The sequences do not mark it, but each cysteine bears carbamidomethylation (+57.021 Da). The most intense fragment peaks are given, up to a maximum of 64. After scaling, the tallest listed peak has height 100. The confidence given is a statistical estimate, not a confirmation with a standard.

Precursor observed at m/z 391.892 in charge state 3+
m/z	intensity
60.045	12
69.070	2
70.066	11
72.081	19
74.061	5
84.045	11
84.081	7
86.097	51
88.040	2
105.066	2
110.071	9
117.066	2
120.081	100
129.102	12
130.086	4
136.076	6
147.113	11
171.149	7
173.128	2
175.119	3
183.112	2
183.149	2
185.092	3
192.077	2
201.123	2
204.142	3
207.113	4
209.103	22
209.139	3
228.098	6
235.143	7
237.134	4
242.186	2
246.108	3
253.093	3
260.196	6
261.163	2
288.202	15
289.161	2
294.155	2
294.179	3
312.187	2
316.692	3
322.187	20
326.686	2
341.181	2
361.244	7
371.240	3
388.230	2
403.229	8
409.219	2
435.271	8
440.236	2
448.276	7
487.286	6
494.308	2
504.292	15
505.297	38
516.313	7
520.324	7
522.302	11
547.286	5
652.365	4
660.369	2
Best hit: AHILSFGSTLK - 99%
Chemical formula: C54H88N14O15
Theoretical neutral mass: 1172.6554 Da
Backbone bonds with an ion: 9 of 10
From protein: Glycogen debranching enzyme (CNAG_04879, J9VS96)
Measured neutral mass: 1172.654 Da
Residues the ladder does not order: A1-H2
Peak assignments:
60.045	12	Imm-S
69.070	2	?
70.066	11	?
72.081	19	?
74.061	5	y1++
84.045	11	?
84.081	7	Imm-K-NH3
86.097	51	Imm-L/I
88.040	2	?
105.066	2	?
110.071	9	Imm-H
117.066	2	?
120.081	100	Imm-F
129.102	12	y1-H2O+
130.086	4	y1-NH3+
136.076	6	?
147.113	11	y1+
171.149	7	?
173.128	2	internal LS-CO
175.119	3	?
183.112	2	internal LS-H2O
183.149	2	?
185.092	3	?
192.077	2	?
201.123	2	internal LS
204.142	3	?
207.113	4	?
209.103	22	b2+
209.139	3	?
228.098	6	internal GST-H2O
235.143	7	?
237.134	4	?
242.186	2	y2-H2O+
246.108	3	internal GST
253.093	3	?
260.196	6	y2+
261.163	2	?
288.202	15	?
289.161	2	?
294.155	2	?
294.179	3	?
312.187	2	?
316.692	3	?
322.187	20	b3+
326.686	2	y6++
341.181	2	?
361.244	7	y3+
371.240	3	?
388.230	2	?
403.229	8	?
409.219	2	?
435.271	8	b4+
440.236	2	?
448.276	7	y4+
487.286	6	y5-H2O+
494.308	2	a5+
504.292	15	b5-H2O+
505.297	38	y5+
516.313	7	?
520.324	7	?
522.302	11	b5+
547.286	5	?
652.365	4	y6+
660.369	2	?

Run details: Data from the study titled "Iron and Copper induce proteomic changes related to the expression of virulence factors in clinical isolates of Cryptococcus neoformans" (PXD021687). The sample was taken from Cryptococcus neoformans VNI. Conditions of this sample: strain: clinical isolate 2807 (VNI); material: cytoplasmic protein extract of yeast cells; medium: minimal medium. Digested with trypsin. MS/MS acquired on Q Exactive HF.